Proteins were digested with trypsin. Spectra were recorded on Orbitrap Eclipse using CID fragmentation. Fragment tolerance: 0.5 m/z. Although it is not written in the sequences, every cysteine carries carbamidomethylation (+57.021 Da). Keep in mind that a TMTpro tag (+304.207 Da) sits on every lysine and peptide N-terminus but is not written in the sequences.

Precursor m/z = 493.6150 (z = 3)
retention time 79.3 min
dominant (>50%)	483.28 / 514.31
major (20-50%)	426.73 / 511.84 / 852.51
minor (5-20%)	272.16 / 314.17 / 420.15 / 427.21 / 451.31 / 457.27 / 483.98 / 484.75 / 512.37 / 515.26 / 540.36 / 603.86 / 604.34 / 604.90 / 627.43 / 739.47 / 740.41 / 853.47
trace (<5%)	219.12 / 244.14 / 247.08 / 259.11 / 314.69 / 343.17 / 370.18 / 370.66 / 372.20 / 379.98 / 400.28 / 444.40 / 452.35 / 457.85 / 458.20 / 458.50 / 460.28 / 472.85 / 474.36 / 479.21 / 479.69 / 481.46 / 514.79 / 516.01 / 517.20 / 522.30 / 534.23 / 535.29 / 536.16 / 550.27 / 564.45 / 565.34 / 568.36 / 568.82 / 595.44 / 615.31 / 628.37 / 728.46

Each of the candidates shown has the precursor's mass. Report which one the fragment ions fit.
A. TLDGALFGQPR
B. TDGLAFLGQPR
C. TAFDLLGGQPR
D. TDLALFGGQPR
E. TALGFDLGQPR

Pick C, TAFDLLGGQPR.

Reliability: 99%
Explained peaks: 483.28 (b6^2+); 514.31 (y5); 426.73 (b5^2+); 852.51 (b5); 511.84 (b7^2+); 457.27 (y4); 740.41 (y7); 604.34 (b9^2+); 627.43 (y6); 739.47 (b4); 272.16 (y2); 314.17 (y6^2+); 540.36 (b8^2+); 853.47 (b5 isotope); 474.36 (b6-H2O^2+); 628.37 (y6 isotope)